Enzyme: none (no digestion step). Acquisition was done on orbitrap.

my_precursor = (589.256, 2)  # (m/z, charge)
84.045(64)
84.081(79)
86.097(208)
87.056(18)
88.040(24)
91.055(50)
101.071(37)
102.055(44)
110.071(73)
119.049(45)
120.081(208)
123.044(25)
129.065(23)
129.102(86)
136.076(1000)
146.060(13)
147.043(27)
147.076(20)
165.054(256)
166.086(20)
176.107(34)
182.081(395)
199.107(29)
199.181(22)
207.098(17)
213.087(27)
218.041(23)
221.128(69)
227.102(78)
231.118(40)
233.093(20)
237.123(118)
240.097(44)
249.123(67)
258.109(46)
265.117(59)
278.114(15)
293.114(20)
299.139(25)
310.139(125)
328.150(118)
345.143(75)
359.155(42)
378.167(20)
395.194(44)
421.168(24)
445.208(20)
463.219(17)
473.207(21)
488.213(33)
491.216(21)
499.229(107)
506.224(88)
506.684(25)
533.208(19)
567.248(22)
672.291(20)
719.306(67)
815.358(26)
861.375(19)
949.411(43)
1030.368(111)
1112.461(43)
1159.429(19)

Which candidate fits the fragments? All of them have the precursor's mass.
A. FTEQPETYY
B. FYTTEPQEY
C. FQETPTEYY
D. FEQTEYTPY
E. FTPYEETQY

A, sequence FTEQPETYY.

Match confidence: almost certain, 99%
Peak labels:
E-H2O immonium: 84.05
Q immonium: 101.07
E immonium: 102.06
F immonium: 120.08
Y immonium: 136.08
y1: 182.08
internal PE-CO: 199.11
a2: 221.13
internal PE: 227.10
internal TY-CO: 237.12
internal EQ-H2O: 240.10
b2: 249.12
internal EQ: 258.11
internal TY: 265.12
internal PET-H2O: 310.14
internal PET: 328.15
y2: 345.14
internal TEQ: 359.16
b3: 378.17
b4-H2O: 488.21
internal PETY: 491.22
b4: 506.22
y5: 672.29
b7-H2O: 815.36